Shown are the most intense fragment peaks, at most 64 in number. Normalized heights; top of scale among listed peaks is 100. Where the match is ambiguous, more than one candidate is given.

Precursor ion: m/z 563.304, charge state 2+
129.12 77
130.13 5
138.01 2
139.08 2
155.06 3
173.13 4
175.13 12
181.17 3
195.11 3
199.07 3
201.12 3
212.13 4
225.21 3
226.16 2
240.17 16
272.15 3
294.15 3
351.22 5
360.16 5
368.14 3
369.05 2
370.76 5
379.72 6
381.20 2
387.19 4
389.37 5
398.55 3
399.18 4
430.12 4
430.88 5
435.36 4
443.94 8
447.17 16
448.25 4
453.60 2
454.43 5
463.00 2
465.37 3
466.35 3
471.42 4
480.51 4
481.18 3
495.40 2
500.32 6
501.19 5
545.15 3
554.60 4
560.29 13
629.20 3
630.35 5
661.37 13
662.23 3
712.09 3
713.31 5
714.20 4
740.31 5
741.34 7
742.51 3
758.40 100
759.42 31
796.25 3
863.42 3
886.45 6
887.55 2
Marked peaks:
ion	m/z
y1 +R	175.13
y3 +GQ	360.16
y5 +LS	560.29
y6 +T	661.37
y7 +P	758.40
y8 +K	886.45
y8++	443.94
b2 +(-nh3)-QQ	240.17
b3 +K	368.14
b4 +P	465.37
y7-NH3	741.34
b3-NH3	351.22
a2	212.13
y4 or b4-H2O	447.17
y6 iso1	662.23
y7-NH3 iso1	742.51
y7 iso1	759.42
y8 iso1	887.55
Call: (-nh3)-QQKPTLSGQR (99%)
Calculated monoisotopic mass: 1124.5938 Da
Matched intensity: 51%
Backbone bonds with an ion: 6 of 9
Precursor neutral mass: 1124.593 Da

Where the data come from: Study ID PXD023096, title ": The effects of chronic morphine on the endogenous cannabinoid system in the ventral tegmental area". In terms of species, the sample is from Rattus norvegicus. Sample details: strain: Sprague Dawley; material: ventral tegmental area tissue; extract: RIPA lysate, SDS-PAGE in-gel trypsin digest. Recorded on Orbitrap Fusion Lumos. Fragment masses are of low resolution, good to about 0.5 m/z.